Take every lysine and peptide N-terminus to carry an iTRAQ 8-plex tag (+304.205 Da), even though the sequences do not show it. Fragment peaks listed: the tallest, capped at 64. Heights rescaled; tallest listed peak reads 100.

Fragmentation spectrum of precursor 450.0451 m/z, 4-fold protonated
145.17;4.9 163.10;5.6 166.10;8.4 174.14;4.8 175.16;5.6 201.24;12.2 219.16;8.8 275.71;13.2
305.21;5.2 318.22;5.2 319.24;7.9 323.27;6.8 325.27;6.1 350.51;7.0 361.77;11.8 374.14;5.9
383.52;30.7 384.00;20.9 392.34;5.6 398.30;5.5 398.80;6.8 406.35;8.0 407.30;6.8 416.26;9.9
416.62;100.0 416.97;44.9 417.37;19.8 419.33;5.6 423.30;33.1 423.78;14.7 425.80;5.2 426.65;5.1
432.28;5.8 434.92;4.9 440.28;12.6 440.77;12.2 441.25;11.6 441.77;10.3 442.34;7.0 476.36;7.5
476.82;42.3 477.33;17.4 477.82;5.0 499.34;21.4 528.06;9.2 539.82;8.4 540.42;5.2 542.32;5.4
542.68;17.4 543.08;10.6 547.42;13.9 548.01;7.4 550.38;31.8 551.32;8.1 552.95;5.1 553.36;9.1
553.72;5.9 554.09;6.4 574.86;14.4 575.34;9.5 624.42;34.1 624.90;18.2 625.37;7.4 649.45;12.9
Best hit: SQKPVVVK
Assignment confidence: 95%
Precursor error: -7.7 ppm | Measured neutral mass: 1796.151 Da | Order not fixed by the main ion series: Q2-K3, P4-V5, V7-K8
Fragment matches:
- 550.38: y2 +VK
- 275.71: y2^2+
- 649.45: y3 +V
- 423.30: y5^2+ +PV
- 392.34: b1 +S
- 476.82: b3^2+ +QK
- 574.86: b5^2+ +PV
- 624.42: b6^2+ +V
- 551.32: y2 M+1

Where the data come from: The sample originates from Rattus norvegicus. Sample conditions: strain: Sprague Dawley; material: primary neonatal cardiomyocytes; treatment: anti-Flag immunoprecipitation; medium: DMEM/F12 with 10% fetal bovine serum; mixed conditions: 3 Flag-MEF2A transfected and 3 non-transfected control IPs. Proteolytic enzyme: trypsin. Instrument: Orbitrap Fusion; fragmentation: CID. Fragment masses are of low resolution, good to about 0.5 m/z.